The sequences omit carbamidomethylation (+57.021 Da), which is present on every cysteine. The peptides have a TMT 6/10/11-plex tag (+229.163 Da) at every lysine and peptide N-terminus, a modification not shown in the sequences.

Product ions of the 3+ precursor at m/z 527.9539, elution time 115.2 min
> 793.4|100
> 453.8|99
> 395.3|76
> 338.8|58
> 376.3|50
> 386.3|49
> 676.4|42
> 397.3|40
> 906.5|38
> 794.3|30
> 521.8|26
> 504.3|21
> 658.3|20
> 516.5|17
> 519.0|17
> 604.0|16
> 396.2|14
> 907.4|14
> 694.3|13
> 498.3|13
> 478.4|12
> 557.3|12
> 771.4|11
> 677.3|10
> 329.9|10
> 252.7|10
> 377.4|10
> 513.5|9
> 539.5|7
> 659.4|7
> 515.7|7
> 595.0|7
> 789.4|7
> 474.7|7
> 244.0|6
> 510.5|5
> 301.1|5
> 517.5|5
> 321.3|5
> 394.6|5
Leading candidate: GDEYVIN(deam)GQK
ID confidence: 95%
Chemical formula: C64[13C]8H114N14[15N]2O23
Calculated monoisotopic mass: 1580.8452 Da
Precursor mass error: -3.4 ppm
Protein match: Medium-chain specific acyl-CoA dehydrogenase, mitochondrial (Acadm, P08503)
Position in protein: 180-189
Taxon: Rattus norvegicus
Measured neutral mass: 1580.840 Da
Order not shown by the fragments: G1-Y4, N7-G8
Peaks accounted for: 376.3 = y1; 504.3 = y2; 252.7 = y2++; 676.4 = y4; 338.8 = y4++; 789.4 = y5; 395.3 = y5++; 694.3 = b4; 793.4 = b5; 397.3 = b5++; 906.5 = b6; 453.8 = b6++; 604.0 = b9++; 658.3 = y4-H2O; 595.0 = b9-H2O++; 377.4 = y1 isotope; 677.3 = y4 isotope; 794.3 = b5 isotope; 907.4 = b6 isotope

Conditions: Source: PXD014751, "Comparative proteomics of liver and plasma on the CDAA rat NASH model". The sample is from Rattus norvegicus. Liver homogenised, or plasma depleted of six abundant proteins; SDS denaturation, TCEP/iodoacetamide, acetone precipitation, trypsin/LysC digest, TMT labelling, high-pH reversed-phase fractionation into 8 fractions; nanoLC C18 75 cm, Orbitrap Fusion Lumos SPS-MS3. Sample details: strain: Han Wistar (RjHan:WI); time: 12 weeks on diet; diet: CDAA and CSAA animals mixed in one TMT plex. Enzyme used for proteolysis: trypsin. Spectra were recorded on Orbitrap Fusion Lumos using CID fragmentation. MS2 resolution: low (0.5 m/z tolerance).